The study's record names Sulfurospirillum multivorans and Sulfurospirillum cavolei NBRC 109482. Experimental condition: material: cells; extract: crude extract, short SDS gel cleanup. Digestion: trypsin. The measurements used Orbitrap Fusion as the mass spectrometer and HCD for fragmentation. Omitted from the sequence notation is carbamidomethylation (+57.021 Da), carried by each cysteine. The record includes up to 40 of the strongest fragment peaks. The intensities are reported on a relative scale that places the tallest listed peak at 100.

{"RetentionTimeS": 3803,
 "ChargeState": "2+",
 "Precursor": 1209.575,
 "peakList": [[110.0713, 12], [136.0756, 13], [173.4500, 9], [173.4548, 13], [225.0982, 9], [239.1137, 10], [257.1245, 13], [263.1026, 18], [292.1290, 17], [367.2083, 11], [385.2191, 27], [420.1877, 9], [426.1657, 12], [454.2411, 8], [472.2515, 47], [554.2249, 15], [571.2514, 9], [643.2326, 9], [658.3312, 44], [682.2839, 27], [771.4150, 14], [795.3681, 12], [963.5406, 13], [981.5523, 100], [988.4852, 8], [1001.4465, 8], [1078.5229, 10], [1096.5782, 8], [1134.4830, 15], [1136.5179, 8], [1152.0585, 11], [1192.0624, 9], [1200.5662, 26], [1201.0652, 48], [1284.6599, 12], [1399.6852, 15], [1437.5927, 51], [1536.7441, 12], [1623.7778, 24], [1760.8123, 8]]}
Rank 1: DFYQQISHDSTDPLLWSHTK [99%]
Modified residues: none
Chemical formula: C109H156N28O35
Theoretical neutral mass: 2417.1288 Da
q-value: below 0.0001
Protein: Chaperone protein HtpG (htpG, A0AA86AMI3)
Residues: 249-268
Protein's organism: Sulfurospirillum multivorans
Measured neutral mass: 2417.135 Da
Assignments: 385.2191 is y3, 472.2515 is y4, 658.3312 is y5, 771.4150 is y6, 981.5523 is y8, 1096.5782 is y9, 1284.6599 is y11, 1399.6852 is y12, 1536.7441 is y13, 1623.7778 is y14, 1078.5229 is y18++, 1152.0585 is y19++, 263.1026 is b2, 426.1657 is b3, 554.2249 is b4, 682.2839 is b5, 795.3681 is b6, 1134.4830 is b9, 1437.5927 is b12, 1760.8123 is b15, 1136.5179 is b19++, 367.2083 is y3-H2O, 454.2411 is y4-H2O, 963.5406 is y8-H2O, 988.4852 is y17-NH3++, 1001.4465 is b8-H2O, 1200.5662 is precursor-H2O++, 1201.0652 is precursor-NH3++, 225.0982 is int SH, 239.1137 is int HT, 257.1245 is int QQ, 292.1290 is int YQ, 420.1877 is int YQQ, 110.0713 is imm(H), 136.0756 is imm(Y)